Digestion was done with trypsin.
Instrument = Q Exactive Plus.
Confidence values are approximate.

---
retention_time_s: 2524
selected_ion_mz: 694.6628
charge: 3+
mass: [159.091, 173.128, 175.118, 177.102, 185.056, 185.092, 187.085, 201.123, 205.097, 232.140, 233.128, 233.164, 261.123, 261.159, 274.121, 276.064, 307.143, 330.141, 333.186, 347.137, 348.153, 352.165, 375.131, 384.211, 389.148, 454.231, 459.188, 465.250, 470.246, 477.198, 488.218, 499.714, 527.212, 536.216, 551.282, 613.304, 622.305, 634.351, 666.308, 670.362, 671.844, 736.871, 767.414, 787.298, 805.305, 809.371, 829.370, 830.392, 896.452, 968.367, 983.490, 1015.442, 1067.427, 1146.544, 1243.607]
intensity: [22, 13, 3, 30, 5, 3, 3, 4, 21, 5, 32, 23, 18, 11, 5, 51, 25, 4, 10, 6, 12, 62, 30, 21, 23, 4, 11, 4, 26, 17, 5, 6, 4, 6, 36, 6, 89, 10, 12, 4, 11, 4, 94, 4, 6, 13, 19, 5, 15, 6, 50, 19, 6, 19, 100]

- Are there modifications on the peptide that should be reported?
  Yes, namely carbamidomethylation on C5.

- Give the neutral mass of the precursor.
  Applying (m/z − 1.00728) × 3 yields 2080.967 Da.

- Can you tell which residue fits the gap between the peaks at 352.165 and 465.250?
  The gap equals 113.085 and corresponds to leucine or isoleucine (L/I), which has a residue mass of 113.084.

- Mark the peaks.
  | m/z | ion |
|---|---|
| 175.118 | y1 +R |
| 232.140 | y2 +G |
| 333.186 | y3 +T |
| 470.246 | y4 +H |
| 670.362 | y6 +SI |
| 767.414 | y7 +P |
| 384.211 | y7++ |
| 896.452 | y8 +E |
| 983.490 | y9 +S |
| 1146.544 | y10 +Y |
| 1243.607 | y11 +P |
| 622.305 | y11++ |
| 671.844 | y12++ +V |
| 809.371 | y14++ +C[+57.0215]D |
| 205.097 | b2 +GF |
| 352.165 | b3 +F |
| 465.250 | b4 +I |
| 613.304 | y11-H2O++ |
| 187.085 | b2-H2O |
| 177.102 | a2 |
| 173.128 | SI-CO internal |
| 185.092 | PS internal |
| 201.123 | SI internal |
| 233.128 | PY-CO internal |
| 233.164 | FI-CO internal |
| 261.123 | PY internal |
| 261.159 | FI internal |
| 274.121 | IC[+57.0215] internal |
| 276.064 | C[+57.0215]D internal |
| 330.141 | PYS-H2O internal |
| 348.153 | PYS internal |
| 375.131 | C[+57.0215]DV internal |
| 389.148 | IC[+57.0215]D internal |
| 477.198 | PYSE internal |
| 488.218 | IC[+57.0215]DV internal |
| 536.216 | FIC[+57.0215]D internal |

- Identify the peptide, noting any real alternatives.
  1) GFFIC[+57.0215]DVPYSEPSIHTGR (secure, 99%)